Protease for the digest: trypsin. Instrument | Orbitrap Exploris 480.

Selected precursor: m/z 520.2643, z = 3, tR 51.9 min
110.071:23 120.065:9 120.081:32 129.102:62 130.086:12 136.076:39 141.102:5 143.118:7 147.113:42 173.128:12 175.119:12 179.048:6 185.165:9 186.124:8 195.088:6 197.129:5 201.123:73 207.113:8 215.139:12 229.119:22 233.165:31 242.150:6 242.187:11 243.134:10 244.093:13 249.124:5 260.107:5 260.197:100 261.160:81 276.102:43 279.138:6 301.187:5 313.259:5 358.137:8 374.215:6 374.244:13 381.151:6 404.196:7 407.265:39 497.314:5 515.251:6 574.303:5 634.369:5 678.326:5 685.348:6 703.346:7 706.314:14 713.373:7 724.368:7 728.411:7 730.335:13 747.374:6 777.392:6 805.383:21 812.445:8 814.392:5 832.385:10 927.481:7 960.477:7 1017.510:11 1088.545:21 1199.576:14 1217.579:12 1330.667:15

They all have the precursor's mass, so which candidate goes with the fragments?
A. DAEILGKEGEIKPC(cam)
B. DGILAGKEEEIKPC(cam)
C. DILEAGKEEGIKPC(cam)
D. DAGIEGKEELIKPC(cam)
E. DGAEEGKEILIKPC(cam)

DILEAGKEEGIKPC(cam), choice C. b and y ions that find a matching peak: 7 for A, 3 for B, 12 for C, 4 for D and 4 for E.

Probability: 99%
Peak identities:
- 179.05: y1
- 201.12: a2
- 229.12: b2
- 276.10: y2
- 279.14: y5-NH3 2+
- 404.20: y3
- 574.30: y5
- 703.35: y6
- 713.37: y13-H2O 2+
- 832.39: y7
- 960.48: y8
- 1017.51: y9
- 1088.55: y10
- 1199.58: y11-H2O
- 1217.58: y11
- 1330.67: y12